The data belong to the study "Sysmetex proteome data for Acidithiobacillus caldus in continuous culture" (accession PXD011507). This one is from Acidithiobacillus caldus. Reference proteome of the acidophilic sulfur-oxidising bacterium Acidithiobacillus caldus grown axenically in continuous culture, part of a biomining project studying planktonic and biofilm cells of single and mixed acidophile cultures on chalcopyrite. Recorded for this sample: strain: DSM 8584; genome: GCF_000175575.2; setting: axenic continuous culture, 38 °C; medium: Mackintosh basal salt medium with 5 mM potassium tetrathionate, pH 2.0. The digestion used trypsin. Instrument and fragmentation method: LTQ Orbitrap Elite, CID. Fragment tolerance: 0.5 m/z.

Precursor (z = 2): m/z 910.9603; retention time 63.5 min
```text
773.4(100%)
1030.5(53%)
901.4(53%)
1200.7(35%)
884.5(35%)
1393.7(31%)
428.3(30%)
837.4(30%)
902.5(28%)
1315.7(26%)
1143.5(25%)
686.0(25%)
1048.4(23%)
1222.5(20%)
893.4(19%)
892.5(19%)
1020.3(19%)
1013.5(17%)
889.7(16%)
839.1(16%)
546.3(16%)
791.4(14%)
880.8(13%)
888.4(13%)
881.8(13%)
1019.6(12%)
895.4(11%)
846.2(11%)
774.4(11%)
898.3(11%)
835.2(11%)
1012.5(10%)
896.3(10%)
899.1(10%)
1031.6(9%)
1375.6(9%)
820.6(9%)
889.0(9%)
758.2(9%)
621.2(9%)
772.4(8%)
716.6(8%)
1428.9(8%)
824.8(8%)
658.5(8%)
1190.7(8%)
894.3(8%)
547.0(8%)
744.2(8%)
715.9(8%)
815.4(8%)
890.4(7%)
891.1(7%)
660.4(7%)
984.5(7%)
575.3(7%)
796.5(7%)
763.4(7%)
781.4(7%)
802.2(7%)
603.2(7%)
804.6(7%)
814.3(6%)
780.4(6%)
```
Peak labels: y4 at 428.3, y5 +F at 575.3, y7 +PT at 773.4, y9 +QE at 1030.5, y11 +GL at 1200.7, y12 +D at 1315.7, y14^2 +YL at 796.5, y15^2 +G at 824.8, b6 at 621.2, b8 +GL at 791.4, b10 +QE at 1048.4, b13 +PTF at 1393.7, y8-18 at 884.5, y9-18 at 1012.5, y9-17 at 1013.5, b6-18 at 603.2, b13-18 at 1375.6, a8 at 763.4, y7 isotope at 774.4, y9 isotope at 1031.6
Best hit: GDGYLDGLQEPTFPALK (confidence 0.99)
Formula: C83H125N19O27
Calculated monoisotopic mass: 1819.8992 Da
Mass error: +3.7 ppm
Matched intensity: 44%
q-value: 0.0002
From protein: Uncharacterized protein (BAE27_10640, A0A1E7YSI4)
Protein positions: 49-65
Precursor neutral mass: 1819.906 Da
Stretches of unproven order: G1-D2, Y4-L5, G7-L8, Q9-E10, P11-T12, P14-K17